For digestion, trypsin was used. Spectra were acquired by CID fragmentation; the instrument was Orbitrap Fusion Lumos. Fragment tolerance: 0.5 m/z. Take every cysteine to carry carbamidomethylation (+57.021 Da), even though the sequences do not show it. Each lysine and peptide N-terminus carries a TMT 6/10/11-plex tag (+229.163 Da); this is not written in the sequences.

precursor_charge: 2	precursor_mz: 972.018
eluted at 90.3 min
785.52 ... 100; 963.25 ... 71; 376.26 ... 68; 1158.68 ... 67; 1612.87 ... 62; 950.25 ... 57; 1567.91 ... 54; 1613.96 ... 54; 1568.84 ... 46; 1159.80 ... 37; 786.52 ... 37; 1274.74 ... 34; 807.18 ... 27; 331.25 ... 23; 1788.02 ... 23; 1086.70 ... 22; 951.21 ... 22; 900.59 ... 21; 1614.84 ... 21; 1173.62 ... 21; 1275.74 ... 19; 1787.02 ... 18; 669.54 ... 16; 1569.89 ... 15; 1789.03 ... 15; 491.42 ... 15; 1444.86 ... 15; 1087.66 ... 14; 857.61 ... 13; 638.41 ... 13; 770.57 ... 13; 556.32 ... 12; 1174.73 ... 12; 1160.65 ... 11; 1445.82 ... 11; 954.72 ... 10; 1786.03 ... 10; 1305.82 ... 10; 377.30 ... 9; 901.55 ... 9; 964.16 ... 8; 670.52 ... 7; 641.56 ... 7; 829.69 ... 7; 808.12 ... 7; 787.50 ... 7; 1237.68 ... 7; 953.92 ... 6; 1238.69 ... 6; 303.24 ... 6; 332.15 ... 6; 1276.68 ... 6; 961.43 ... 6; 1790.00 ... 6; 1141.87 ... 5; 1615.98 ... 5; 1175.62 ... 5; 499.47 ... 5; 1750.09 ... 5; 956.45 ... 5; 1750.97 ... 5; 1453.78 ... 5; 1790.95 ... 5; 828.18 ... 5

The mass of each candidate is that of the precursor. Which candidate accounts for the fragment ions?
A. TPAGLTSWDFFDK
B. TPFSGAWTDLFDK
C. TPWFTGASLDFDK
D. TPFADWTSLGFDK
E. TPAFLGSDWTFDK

Selected: A, TPAGLTSWDFFDK.

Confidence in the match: 0.99
What each peak is: 303.24 is a1, 331.25 is b1, 376.26 is y1, 377.30 is y1 13C, 491.42 is y2, 499.47 is b3, 556.32 is b4, 638.41 is y3, 641.56 is a5, 669.54 is b5, 670.52 is b5 13C, 770.57 is b6, 785.52 is y4, 786.52 is y4 13C, 807.18 is y12²⁺, 829.69 is a7, 857.61 is b7, 900.59 is y5, 901.55 is y5 13C, 963.25 is parent-H2O²⁺, 1086.70 is y6, 1087.66 is y6 13C, 1158.68 is b9, 1159.80 is b9 13C, 1173.62 is y7, 1174.73 is y7 13C, 1274.74 is y8, 1275.74 is y8 13C, 1305.82 is b10, 1444.86 is y10, 1445.82 is y10 13C, 1567.91 is b12, 1568.84 is b12 13C, 1612.87 is y12, 1613.96 is y12 13C